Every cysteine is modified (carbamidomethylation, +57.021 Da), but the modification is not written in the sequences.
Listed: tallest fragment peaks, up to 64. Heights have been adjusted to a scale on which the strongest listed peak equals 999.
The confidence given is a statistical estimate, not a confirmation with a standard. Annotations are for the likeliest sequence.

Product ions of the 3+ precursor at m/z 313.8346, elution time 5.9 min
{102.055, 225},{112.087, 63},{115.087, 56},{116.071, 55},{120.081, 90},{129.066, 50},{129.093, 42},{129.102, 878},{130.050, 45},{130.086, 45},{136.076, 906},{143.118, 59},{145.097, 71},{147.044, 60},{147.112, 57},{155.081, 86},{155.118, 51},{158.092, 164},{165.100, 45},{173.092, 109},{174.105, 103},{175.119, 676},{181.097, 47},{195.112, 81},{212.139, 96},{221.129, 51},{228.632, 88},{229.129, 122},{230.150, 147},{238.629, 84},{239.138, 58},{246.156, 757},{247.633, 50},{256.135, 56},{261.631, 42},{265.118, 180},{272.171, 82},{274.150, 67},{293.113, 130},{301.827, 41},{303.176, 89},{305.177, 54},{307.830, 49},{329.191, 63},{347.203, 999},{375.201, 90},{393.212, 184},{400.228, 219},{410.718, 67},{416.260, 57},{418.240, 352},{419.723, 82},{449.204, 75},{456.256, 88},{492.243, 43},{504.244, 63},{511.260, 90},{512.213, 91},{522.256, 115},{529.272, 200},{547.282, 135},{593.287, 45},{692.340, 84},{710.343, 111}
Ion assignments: 175.119 y1 +R | 246.156 y2 +A | 347.203 y3 +T | 174.105 y3(2+) | 418.240 y4 +A | 547.282 y5 +E | 710.343 y6 +Y | 419.723 y7(2+) +K | 230.150 b2 +TK | 393.212 b3 +Y | 522.256 b4 +E | 261.631 b4(2+) | 593.287 b5 +A | 158.092 y1-NH3 | 229.129 y2-NH3 | 329.191 y3-H2O | 165.100 y3-H2O(2+) | 400.228 y4-H2O | 529.272 y5-H2O | 692.340 y6-H2O | 410.718 y7-H2O(2+) | 212.139 b2-H2O | 375.201 b3-H2O | 504.244 b4-H2O | 307.830 prec-H2O(3+) | 145.097 internal AT-CO | 155.081 internal AT-H2O | 173.092 internal AT | 265.118 internal YE-CO | 293.113 internal YE | 492.243 internal KYEA | 102.055 imm(E) | 112.087 imm(R-NH3) | 136.076 imm(Y)
Leading candidate: TKYEATAR, 0.99
Modified residues: none; Chemical formula: C40H66N12O14; Error: -0.2 ppm; Backbone bonds with an ion: 7 of 7; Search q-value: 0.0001; Species: Marchantia polymorpha; Neutral mass: 938.482 Da; Stretches of unproven order: none

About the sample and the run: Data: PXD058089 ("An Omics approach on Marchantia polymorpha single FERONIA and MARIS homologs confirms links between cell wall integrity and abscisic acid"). Sample organism: Marchantia polymorpha. Recorded for this sample: run type: fraction series; material: thallus with rhizoids; pooled conditions: Tak-1, Tak-2, Mpfer-1, Mpmri-1; extract: strong cation exchange fractionation; fraction: SCX fraction 7. The peptides result from digestion with trypsin. The mass spectrometer used was Q Exactive Plus, with HCD as the fragmentation method.